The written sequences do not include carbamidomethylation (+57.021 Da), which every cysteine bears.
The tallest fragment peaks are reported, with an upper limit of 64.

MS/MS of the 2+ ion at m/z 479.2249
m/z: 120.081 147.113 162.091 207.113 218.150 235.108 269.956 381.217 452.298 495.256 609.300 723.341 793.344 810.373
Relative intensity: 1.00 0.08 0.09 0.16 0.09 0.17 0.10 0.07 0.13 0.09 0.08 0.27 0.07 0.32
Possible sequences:
#1 FSNNGGYAK [almost certain]
Elemental formula: C42H60N12O14; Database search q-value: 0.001; Observed mass: 956.435 Da; Stretches of unproven order: none
Labelled peaks:
120.08,F immonium
810.37,y8
723.34,y7
235.11,b2
207.11,a2
218.15,y2
495.26,y5
609.30,y6
147.11,y1
381.22,y3
793.34,y8-NH3

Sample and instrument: Experimental condition: material: biological traces on historical clothing; extract: SDS-PAGE single band, trypsin digest. The protein sample was treated with trypsin for digestion. Measured on Orbitrap Astral.